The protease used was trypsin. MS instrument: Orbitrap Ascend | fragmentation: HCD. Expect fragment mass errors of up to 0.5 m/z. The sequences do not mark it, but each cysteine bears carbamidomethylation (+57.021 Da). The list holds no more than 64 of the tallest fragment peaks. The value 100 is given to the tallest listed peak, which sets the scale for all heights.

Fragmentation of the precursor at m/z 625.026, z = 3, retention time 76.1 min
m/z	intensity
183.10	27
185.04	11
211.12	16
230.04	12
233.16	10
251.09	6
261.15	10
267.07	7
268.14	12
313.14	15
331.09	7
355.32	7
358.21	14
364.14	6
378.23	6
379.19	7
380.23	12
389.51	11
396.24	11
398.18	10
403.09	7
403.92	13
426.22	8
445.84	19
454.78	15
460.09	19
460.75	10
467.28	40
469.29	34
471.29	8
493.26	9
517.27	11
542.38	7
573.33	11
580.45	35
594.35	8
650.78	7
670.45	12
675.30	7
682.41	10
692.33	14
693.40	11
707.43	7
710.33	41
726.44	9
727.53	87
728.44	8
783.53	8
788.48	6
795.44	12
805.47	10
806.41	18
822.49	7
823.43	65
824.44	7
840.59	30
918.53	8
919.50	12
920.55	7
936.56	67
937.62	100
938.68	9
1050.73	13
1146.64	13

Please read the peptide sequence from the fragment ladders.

The precursor is at m/z 625.026, its charge is 3+, and its neutral mass is 1872.056 Da.

From a start of water plus a proton (19.018), the y ions read from the C-terminal end:
y ion 268.14: +249.12 = an unassigned stretch
y ion 396.24: +128.10 = K/Q
y ion 467.28: +71.04 = A
y ion 580.45: +113.17 = L/I
y ion 727.53: +147.08 = F
y ion 840.59: +113.06 = L/I
y ion 937.62: +97.03 = P
y ion 1050.73: +113.11 = L/I
MH+ - last y ion: 822.33 = an unassigned stretch

b series (read from the N-terminus; start 1.007, a proton):
b2 230.04: +229.03 = maybe D + N, or K/Q + T; order not shown
b3 331.09: +101.05 = T
b5 573.33: +242.24 = maybe E + L/I, or K/Q + N; order not shown
b6 710.33: +137.00 = H
b7 823.43: +113.10 = L/I
b8 936.56: +113.13 = L/I
b10 1146.64: +210.08 = maybe L/I + P; order not shown

Together the steps give [229.03 Da]T[242.24 Da]HLLPLFLA(K/Q)[249.12 Da], with each open stretch written as its mass. L is written for L/I.

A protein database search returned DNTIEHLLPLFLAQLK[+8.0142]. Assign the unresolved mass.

- DN: calculated 229.070, observed 229.03
- IE: calculated 242.127, observed 242.24
- LK[+8.0142]: calculated 249.193, observed 249.12
Peptide mass: 1872.060 Da (calculated).

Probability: 0.99
What each peak is:
- b2, 230.04
- y2, 268.14
- b3-18, 313.14
- b3, 331.09
- y3-18, 378.23
- y3-17, 379.19
- y3, 396.24
- b4-18, 426.22
- y4, 467.28
- b9^2+, 517.27
- b5, 573.33
- y5, 580.45
- b6-18, 692.33
- b6, 710.33
- y6, 727.53
- y6 13C, 728.44
- a7, 795.44
- b7-18, 805.47
- b7-17, 806.41
- b7, 823.43
- b7 13C, 824.44
- y7, 840.59
- b8-18, 918.53
- b8-17, 919.50
- b8, 936.56
- y8, 937.62
- y8 13C, 938.68
- y9, 1050.73
- b10, 1146.64